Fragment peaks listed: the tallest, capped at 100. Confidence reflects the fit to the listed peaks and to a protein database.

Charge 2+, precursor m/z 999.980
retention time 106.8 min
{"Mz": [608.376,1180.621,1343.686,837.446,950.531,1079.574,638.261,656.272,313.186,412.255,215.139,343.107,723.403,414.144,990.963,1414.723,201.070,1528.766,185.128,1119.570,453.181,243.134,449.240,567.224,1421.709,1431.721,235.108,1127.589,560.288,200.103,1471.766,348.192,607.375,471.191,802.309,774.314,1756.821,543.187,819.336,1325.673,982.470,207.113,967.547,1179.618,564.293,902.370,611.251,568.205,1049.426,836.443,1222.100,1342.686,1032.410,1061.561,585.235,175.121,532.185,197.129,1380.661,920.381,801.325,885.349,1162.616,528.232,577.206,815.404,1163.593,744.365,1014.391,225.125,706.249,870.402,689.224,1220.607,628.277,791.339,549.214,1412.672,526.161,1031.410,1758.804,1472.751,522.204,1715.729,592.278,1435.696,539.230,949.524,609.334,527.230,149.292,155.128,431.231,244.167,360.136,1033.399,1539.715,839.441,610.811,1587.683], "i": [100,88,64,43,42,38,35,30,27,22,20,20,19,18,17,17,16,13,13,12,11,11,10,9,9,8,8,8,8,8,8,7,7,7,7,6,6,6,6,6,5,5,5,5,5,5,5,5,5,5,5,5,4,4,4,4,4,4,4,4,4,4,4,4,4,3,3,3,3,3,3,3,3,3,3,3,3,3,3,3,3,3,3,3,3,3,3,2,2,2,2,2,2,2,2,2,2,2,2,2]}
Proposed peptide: EIC[+125.0477]NAYTELNDPVVQR[+10.0083] 99%
Modified residues: N-ethylmaleimide on C3 and a heavy SILAC label on R16 | Formula: C79[13C]6H133N19[15N]4O30S | Bond coverage: 13 of 15 | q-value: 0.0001 | Neutral mass: 1997.945 Da | Order taken from the database: E1-I2, P12-V13
Annotation: 185.128 y1; 197.129 int(PV); 207.113 int(AY-CO); 215.139 a2; 225.125 b2-H2O; 235.108 int(AY); 243.134 b2; 313.186 y2; 343.107 int(C[+125.0477]N); 412.255 y3; 414.144 int(C[+125.0477]NA); 453.181 b3-H2O; 471.191 b3; 527.230 int(IC[+125.0477]NA); 567.224 b4-H2O; 568.205 b4-NH3; 577.206 int(C[+125.0477]NAY); 585.235 b4; 608.376 y5; 628.277 a5; 638.261 b5-H2O; 656.272 b5; 723.403 y6; 791.339 a6; 801.325 b6-H2O; 802.309 b6-NH3; 819.336 b6; 837.446 y7; 870.402 y14-NH3 2+; 902.370 b7-H2O; 920.381 b7; 950.531 y8; 1031.410 b8-H2O; 1049.426 b8; 1061.561 y9-H2O; 1079.574 y9; 1162.616 y10-H2O; 1163.593 y10-NH3; 1180.621 y10; 1325.673 y11-H2O; 1343.686 y11; 1414.723 y12; 1528.766 y13; 1756.821 y14

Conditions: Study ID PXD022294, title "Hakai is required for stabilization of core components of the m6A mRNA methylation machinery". Biological source: Drosophila melanogaster. Experimental condition: strain: S2R+; material: cells; silac mix: Hakai knockdown (heavy) vs lacZ control knockdown (light), forward. The enzyme used for digestion was trypsin. Which instrument and fragmentation? Q Exactive Plus and HCD.